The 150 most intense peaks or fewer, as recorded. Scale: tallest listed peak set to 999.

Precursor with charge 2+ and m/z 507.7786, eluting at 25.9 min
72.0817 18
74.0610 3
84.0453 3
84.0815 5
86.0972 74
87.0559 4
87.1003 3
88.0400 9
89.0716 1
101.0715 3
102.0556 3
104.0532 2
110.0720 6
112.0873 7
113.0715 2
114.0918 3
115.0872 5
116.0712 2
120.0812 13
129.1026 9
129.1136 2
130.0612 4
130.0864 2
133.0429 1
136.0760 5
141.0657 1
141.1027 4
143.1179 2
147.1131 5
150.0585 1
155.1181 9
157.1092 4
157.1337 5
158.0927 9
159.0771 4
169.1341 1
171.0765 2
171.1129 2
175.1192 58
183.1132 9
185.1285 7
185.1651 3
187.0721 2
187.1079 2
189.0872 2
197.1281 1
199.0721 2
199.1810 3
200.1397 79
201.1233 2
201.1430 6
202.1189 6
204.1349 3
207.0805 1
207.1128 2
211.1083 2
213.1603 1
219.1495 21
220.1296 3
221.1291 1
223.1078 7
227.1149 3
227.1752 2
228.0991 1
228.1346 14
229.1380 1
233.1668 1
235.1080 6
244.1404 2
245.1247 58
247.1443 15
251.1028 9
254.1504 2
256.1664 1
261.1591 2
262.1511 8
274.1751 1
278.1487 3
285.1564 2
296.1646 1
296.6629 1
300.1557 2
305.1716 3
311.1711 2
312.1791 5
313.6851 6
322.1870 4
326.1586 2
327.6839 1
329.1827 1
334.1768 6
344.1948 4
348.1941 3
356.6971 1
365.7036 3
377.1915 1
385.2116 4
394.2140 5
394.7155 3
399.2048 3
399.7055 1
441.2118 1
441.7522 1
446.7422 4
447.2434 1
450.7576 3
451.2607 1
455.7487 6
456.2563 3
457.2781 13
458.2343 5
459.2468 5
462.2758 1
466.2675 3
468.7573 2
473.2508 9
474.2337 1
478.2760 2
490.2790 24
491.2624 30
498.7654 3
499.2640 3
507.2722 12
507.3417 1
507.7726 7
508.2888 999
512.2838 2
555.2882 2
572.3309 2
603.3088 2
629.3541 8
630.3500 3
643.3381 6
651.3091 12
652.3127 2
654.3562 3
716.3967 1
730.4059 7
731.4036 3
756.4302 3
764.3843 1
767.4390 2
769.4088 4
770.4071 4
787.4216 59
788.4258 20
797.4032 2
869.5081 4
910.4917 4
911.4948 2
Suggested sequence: NIGTGLHFR
Est. probability: 99%
Modifications: none | Chemical formula: C45H71N15O12 | Theoretical neutral mass: 1013.5407 Da | Error: +2.0 ppm | Cleavages seen: 8 of 8 | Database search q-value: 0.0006 | Species: Photorhabdus laumondii
Fragment matches:
Imm-T	74.0610
Imm-L/I	86.0972
a1	87.0559
Imm-L/I 13C	87.1003
Imm-H	110.0720
Imm-R-NH3	112.0873
Imm-F	120.0812
Imm-R	129.1136
int. GT-H2O	141.0657
int. IG-CO	143.1179
y1-H2O	157.1092
y1-NH3	158.0927
int. GT	159.0771
int. IG	171.1129
y1	175.1192
a2	200.1397
a2 13C	201.1430
b2-NH3	211.1083
b2	228.1346
b2 13C	229.1380
b3	285.1564
y2	322.1870
int. IGTG	329.1827
y6-H2O++	356.6971
y6++	365.7036
y7-H2O++	385.2116
y7++	394.2140
y7++ 13C	394.7155
y8-H2O++	441.7522
y8++	450.7576
y8++ 13C	451.2607
y3	459.2468
precursor-NH3++	499.2640
precursor++	507.7726
y4	572.3309
y5	629.3541
y5 13C	630.3500
y6	730.4059
y6 13C	731.4036
y7-H2O	769.4088
y7-H2O 13C	770.4071
y7	787.4216
y7 13C	788.4258

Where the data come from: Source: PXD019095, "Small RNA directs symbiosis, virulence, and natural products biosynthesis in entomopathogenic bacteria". Taxonomy: Photorhabdus laumondii. Digestion was done with trypsin. MS used: Q Exactive.